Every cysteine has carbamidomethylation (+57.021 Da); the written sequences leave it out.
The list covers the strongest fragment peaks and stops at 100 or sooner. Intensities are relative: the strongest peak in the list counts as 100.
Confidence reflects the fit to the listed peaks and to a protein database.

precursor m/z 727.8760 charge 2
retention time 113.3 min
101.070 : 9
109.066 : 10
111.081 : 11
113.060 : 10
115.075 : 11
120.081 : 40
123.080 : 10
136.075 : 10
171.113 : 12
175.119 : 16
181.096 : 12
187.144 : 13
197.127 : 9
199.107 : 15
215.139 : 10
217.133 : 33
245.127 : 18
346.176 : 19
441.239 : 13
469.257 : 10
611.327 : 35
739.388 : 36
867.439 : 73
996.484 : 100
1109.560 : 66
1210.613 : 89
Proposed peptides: {"FPTLEQQAAFFR": 0.99}
PTMs: none; Molecular formula: C69H99N17O18; Cleavages seen: 8 of 11; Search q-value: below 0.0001; Protein match: ethanolamine kinase (CHLRE_06g291600v5, A0A2K3DQF6); Residues: 338-349
Labelled peaks: Q immonium at 101.070, F immonium at 120.081, internal-PT-CO at 171.113, y1 at 175.119, internal-PT-H2O at 181.096, internal-TL-CO at 187.144, internal-TL-H2O at 197.127, internal-PT at 199.107, internal-TL at 215.139, a2 at 217.133, b2 at 245.127, b3 at 346.176, y3 at 469.257, y5 at 611.327, y6 at 739.388, y7 at 867.439, y8 at 996.484, y9 at 1109.560, y10 at 1210.613

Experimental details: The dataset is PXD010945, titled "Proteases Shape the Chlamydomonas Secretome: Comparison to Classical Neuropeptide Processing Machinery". Organism: Chlamydomonas reinhardtii. Experimental condition: material: soluble secretome of mating gametes; extract: SDS-PAGE gel slice, tryptic digest. Peptides were generated by digestion with trypsin. Measurements were performed with Orbitrap Fusion as the instrument.